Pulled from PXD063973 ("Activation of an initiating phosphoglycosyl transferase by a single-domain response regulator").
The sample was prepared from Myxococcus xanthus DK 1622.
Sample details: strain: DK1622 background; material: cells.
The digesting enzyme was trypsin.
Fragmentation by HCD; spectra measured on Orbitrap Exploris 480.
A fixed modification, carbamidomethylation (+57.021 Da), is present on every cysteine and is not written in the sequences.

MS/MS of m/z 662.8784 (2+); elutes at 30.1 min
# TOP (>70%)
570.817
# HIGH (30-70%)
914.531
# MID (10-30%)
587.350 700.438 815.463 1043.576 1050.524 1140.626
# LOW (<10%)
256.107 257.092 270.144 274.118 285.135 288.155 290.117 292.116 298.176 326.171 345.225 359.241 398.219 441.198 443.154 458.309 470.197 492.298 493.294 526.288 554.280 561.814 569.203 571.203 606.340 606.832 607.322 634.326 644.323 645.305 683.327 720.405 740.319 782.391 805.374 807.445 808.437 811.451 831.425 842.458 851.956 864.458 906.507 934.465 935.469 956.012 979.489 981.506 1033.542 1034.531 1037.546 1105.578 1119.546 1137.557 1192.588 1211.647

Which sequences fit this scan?
LAPEVDLEVIAR (prob. 99%)

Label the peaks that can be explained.
mz,ion
326.171,int. PEV
359.241,y(3)
441.198,int. PEVD
458.309,y(4)
554.280,int. PEVDL
561.814,y(10)-H2O²⁺
570.817,y(10)²⁺
587.350,y(5)
606.340,y(11)²⁺
683.327,int. PEVDLE
700.438,y(6)
815.463,y(7)
914.531,y(8)
1043.576,y(9)
1140.626,y(10)

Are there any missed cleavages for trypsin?
No missed cleavages.

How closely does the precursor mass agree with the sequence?
Theoretical m/z 662.8772; mass error +1.8 ppm.